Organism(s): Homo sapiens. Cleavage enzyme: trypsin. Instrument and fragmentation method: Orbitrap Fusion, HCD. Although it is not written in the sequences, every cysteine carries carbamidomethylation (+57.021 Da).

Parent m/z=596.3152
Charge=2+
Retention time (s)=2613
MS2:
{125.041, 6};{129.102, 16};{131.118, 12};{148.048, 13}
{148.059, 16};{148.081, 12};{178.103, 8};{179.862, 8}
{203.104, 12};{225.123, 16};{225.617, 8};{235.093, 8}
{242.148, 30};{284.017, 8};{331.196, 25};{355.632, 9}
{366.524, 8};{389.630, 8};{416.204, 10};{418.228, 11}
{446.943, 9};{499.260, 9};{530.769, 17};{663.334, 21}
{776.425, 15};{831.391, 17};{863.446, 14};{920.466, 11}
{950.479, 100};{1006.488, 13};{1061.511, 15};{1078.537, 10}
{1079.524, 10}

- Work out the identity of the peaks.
  129.102: y1-H2O, 225.123: b2-NH3, 242.148: b2, 331.196: y3, 418.228: y4, 530.769: y11-H2O++, 663.334: y7, 776.425: y8, 863.446: y9, 950.479: y10, 1061.511: y11-NH3, 1078.537: y11

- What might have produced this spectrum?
  IQSSLSSASPSK
Posterior probability: 99%